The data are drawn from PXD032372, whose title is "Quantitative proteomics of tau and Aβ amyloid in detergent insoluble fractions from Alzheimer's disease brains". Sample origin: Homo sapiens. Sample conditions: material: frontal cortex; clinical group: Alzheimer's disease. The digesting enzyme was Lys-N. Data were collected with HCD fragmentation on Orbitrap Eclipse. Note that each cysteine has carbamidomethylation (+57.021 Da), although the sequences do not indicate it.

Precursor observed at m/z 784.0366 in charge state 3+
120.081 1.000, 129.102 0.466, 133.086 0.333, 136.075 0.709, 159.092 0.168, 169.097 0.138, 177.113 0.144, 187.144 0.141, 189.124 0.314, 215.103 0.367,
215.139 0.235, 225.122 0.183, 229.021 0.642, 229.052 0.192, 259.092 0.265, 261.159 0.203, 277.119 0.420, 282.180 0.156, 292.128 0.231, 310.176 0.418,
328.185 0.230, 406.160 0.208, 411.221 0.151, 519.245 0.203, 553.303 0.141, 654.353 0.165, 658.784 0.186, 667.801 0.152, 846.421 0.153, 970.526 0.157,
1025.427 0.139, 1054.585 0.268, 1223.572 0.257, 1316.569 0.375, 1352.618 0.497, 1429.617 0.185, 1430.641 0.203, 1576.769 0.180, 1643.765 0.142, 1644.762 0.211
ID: [+42.0106]-ATITCTRFTEEYQLFEELG, probability 0.90
PTMs: acetylation on the N-terminus
Monoisotopic mass: 2349.0835 Da
Precursor mass error: +1.9 ppm
Intensity explained: 60%
Bonds covered: 7 of 18
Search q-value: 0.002
Protein match: Calcium/calmodulin-dependent protein kinase type II subunit alpha (CAMK2A, Q9UQM7)
Location: 2-20
Organism: Homo sapiens
Precursor neutral mass: 2349.088 Da
Annotation: 120.081 is imm F | 136.075 is imm Y | 187.144 is TI-CO internal | 189.124 is y2 | 215.103 is b2 | 215.139 is TI internal | 259.092 is EE internal | 261.159 is LF internal | 277.119 is FE internal | 292.128 is YQ internal | 310.176 is b3-H2O | 328.185 is b3 | 406.160 is FEE internal | 411.221 is b4-H2O | 519.245 is LFEE internal | 667.801 is b11-H2O²⁺ | 846.421 is b7 | 1223.572 is b10 | 1352.618 is b11 | 1643.765 is b13 | 1644.762 is b13 isotope